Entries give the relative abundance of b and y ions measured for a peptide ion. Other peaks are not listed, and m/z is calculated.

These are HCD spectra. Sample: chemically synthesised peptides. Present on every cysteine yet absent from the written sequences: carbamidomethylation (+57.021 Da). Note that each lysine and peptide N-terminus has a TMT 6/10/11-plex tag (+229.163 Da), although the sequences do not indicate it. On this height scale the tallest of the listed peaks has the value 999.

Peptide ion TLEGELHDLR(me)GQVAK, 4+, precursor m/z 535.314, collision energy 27
* 224.16  20 <y2(2+)>
* 331.22  20 <b1>
* 376.28  80 <y1>
* 422.92  829 <y9(3+)>
* 444.30  40 <b2>
* 447.31  140 <y2>
* 451.29  40 <y6(2+)>
* 460.62  909 <y10(3+)>
* 469.93  30 <b10(3+)>
* 488.94  20 <b11(3+)>
* 503.63  40 <y11(3+)>
* 505.28  270 <b7(2+)>
* 507.83  539 <y7(2+)>
* 522.64  460 <y12(3+)>
* 531.62  80 <b12(3+)>
* 546.38  50 <y3>
* 562.79  350 <b8(2+)>
* 564.65  150 <b13(3+)>
* 565.35  999 <y8(2+)>
* 573.34  240 <b3>
* 588.33  60 <b14(3+)>
* 603.35  20 <y14(3+)>
* 619.33  10 <b9(2+)>
* 630.37  90 <b4>
* 633.88  729 <y9(2+)>
* 690.42  100 <y10(2+)>
* 754.94  20 <y11(2+)>
* 759.41  460 <b5>
* 783.45  20 <y12(2+)>
* 796.93  10 <b12(2+)>
* 872.49  200 <b6>

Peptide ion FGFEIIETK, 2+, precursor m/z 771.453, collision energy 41
* 376.28  270 <y1>
* 377.24  280 <b1>
* 434.26  300 <b2>
* 477.32  400 <y2>
* 581.33  280 <b3>
* 606.37  290 <y3>
* 710.37  999 <b4>
* 719.45  240 <y4>
* 823.46  440 <b5>
* 832.53  110 <y5>
* 936.54  180 <b6>
* 961.58  60 <y6>
* 1065.58  130 <b7>
* 1108.65  20 <y7>
* 1165.67  70 <y8>
* 1166.63  40 <b8>

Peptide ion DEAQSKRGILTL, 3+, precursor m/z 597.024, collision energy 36
* 132.10  333 <y1>
* 233.15  666 <y2>
* 345.20  608 <b1>
* 474.24  608 <b2>
* 545.28  362 <b3>
* 637.37  116 <b7(2+)>
* 658.42  927 <y10(2+)>
* 673.34  217 <b4>
* 722.42  376 <b9(2+)>
* 722.94  999 <y11(2+)>
* 778.96  130 <b10(2+)>

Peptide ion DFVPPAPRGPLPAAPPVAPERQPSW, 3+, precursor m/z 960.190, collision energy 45
* 205.10  70 <y1>
* 292.13  140 <y2>
* 345.20  999 <b1>
* 389.18  70 <y3>
* 492.27  639 <b2>
* 555.32  20 <b8(2+)>
* 591.33  440 <b3>
* 632.33  10 <y11(2+)>
* 673.34  60 <y5>
* 688.39  40 <b4>
* 688.90  30 <b11(2+)>
* 737.42  10 <b12(2+)>
* 772.94  40 <b13(2+)>
* 808.46  60 <b14(2+)>
* 856.48  50 <b6>
* 899.44  40 <y7>
* 970.47  40 <y8>
* 1069.54  20 <y9>
* 1144.62  20 <y22(2+)>
* 1166.60  50 <y10>
* 1263.65  60 <y11>
* 1334.69  10 <y12>
* 1502.78  30 <y14>
* 1615.92  10 <b14>

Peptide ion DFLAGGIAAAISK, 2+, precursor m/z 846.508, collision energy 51
* 345.20  999 <b1>
* 376.28  80 <y1>
* 463.31  90 <y2>
* 492.27  390 <b2>
* 576.39  20 <y3>
* 605.35  180 <b3>
* 647.43  10 <y4>
* 676.39  90 <b4>
* 733.41  90 <b5>
* 790.43  150 <b6>
* 903.51  30 <b7>
* 974.55  20 <b8>

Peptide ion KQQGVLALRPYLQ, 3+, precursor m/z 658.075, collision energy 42
* 147.08  749 <y1>
* 260.16  360 <y2>
* 294.22  300 <b1(2+)>
* 358.25  320 <b2(2+)>
* 422.28  440 <b3(2+)>
* 450.79  819 <b4(2+)>
* 500.32  889 <b5(2+)>
* 520.28  270 <y4>
* 556.86  999 <b6(2+)>
* 587.43  340 <b1>
* 592.38  899 <b7(2+)>
* 648.92  320 <b8(2+)>
* 676.38  60 <y5>
* 715.49  80 <b2>
* 789.46  140 <y6>
* 860.50  260 <y7>
* 973.58  290 <y8>
* 999.64  50 <b5>
* 1072.65  70 <y9>
* 1129.67  210 <y10>
* 1257.73  140 <y11>
* 1385.79  110 <y12>

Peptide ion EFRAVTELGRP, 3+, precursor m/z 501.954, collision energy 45
* 116.07  999 <y1>
* 272.17  40 <y2>
* 329.19  290 <y3>
* 331.69  549 <b3(2+)>
* 359.21  979 <b1>
* 367.21  100 <b4(2+)>
* 416.75  110 <b5(2+)>
* 442.28  619 <y4>
* 467.27  150 <b6(2+)>
* 506.28  400 <b2>
* 531.79  729 <b7(2+)>
* 571.32  370 <y5>
* 573.32  350 <y10(2+)>
* 588.33  80 <b8(2+)>
* 616.85  190 <b9(2+)>
* 672.37  739 <y6>
* 771.44  230 <y7>
* 842.47  330 <y8>
* 1062.58  50 <b7>

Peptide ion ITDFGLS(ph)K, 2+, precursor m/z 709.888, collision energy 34
* 343.25  679 <b1>
* 376.28  679 <y1>
* 444.30  130 <b2>
* 559.33  999 <b3>
* 706.40  180 <b4>
* 876.50  140 <b6>

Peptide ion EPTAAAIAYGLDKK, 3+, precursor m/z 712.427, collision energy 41
* 359.21  999 <b1>
* 367.27  509 <y2(2+)>
* 376.28  280 <y1>
* 424.78  50 <y3(2+)>
* 456.27  60 <b2>
* 481.33  40 <y4(2+)>
* 509.84  110 <y5(2+)>
* 557.31  100 <b3>
* 591.37  110 <y6(2+)>
* 626.89  110 <y7(2+)>
* 628.35  240 <b4>
* 683.43  60 <y8(2+)>
* 699.39  320 <b5>
* 718.95  50 <y9(2+)>
* 733.53  230 <y2>
* 754.47  40 <y10(2+)>
* 770.42  440 <b6>
* 789.98  20 <y11(2+)>
* 840.51  20 <y12(2+)>
* 848.56  70 <y3>
* 880.50  10 <b13(2+)>
* 883.51  130 <b7>
* 889.03  90 <y13(2+)>
* 954.55  100 <b8>
* 961.64  30 <y4>
* 1018.67  130 <y5>
* 1117.61  20 <b9>
* 1174.63  10 <b10>
* 1181.73  100 <y6>
* 1252.77  100 <y7>
* 1365.85  20 <y8>
* 1402.74  20 <b12>
* 1436.89  10 <y9>

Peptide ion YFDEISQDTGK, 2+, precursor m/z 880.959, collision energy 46
* 376.28  160 <y1>
* 393.23  549 <b1>
* 433.30  190 <y2>
* 534.34  240 <y3>
* 540.30  150 <b2>
* 649.37  60 <y4>
* 655.33  999 <b3>
* 777.43  20 <y5>
* 784.37  360 <b4>
* 864.46  50 <y6>
* 897.46  50 <b5>
* 984.49  10 <b6>
* 1227.57  10 <b8>

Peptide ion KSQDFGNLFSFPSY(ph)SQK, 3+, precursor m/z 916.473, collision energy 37
* 294.22  10 <b1(2+)>
* 337.73  20 <b2(2+)>
* 376.28  240 <y1>
* 401.76  30 <b3(2+)>
* 459.28  410 <b4(2+)>
* 461.22  30 <y5(2+)>
* 504.33  100 <y2>
* 509.74  470 <y6(2+)>
* 532.81  60 <b5(2+)>
* 561.32  140 <b6(2+)>
* 583.28  60 <y7(2+)>
* 587.43  50 <b1>
* 591.37  200 <y3>
* 618.34  999 <b7(2+)>
* 674.88  529 <b8(2+)>
* 748.42  210 <b9(2+)>
* 791.94  150 <b10(2+)>
* 802.52  10 <b3>
* 834.40  70 <y4>
* 865.47  10 <b11(2+)>
* 917.55  100 <b4>
* 921.43  130 <y5>
* 1018.48  430 <y6>
* 1064.61  30 <b5>
* 1121.64  30 <b6>
* 1165.55  60 <y7>
* 1235.68  90 <b7>
* 1252.58  70 <y8>
* 1348.76  40 <b8>
* 1399.65  30 <y9>
* 1495.83  20 <b9>
* 1582.86  20 <b10>
* 1729.93  10 <b11>

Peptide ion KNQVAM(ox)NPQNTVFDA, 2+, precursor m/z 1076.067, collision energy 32
* 205.08  30 <y2>
* 352.15  90 <y3>
* 451.22  40 <y4>
* 587.43  280 <b1>
* 630.86  999 <b7(2+)>
* 679.39  170 <b8(2+)>
* 701.47  160 <b2>
* 743.42  659 <b9(2+)>
* 800.44  999 <b10(2+)>
* 829.53  410 <b3>
* 850.96  959 <b11(2+)>
* 900.50  290 <b12(2+)>
* 928.60  659 <b4>
* 974.03  130 <b13(2+)>
* 999.64  539 <b5>
* 1031.54  210 <b14(2+)>
* 1146.67  280 <b6>
* 1260.71  699 <b7>
* 1485.82  80 <b9>

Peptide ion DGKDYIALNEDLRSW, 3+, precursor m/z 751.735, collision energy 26
* 345.20  133 <b1>
* 437.76  999 <b4(2+)>
* 519.29  133 <b5(2+)>
* 561.31  999 <y4>
* 575.83  333 <b6(2+)>
* 611.35  266 <b7(2+)>
* 667.89  200 <b8(2+)>
* 846.95  733 <b11(2+)>

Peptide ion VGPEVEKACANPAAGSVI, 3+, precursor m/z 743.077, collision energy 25
* 231.17  90 <y2>
* 599.37  90 <b7(2+)>
* 612.36  70 <b4>
* 614.35  60 <y7>
* 634.88  150 <b8(2+)>
* 714.90  100 <b9(2+)>
* 750.42  240 <b10(2+)>
* 807.44  999 <b11(2+)>
* 808.44  170 <y14(2+)>
* 891.48  260 <b13(2+)>
* 927.00  140 <b14(2+)>
* 955.51  100 <b15(2+)>
* 999.03  230 <b16(2+)>
* 1048.56  60 <b17(2+)>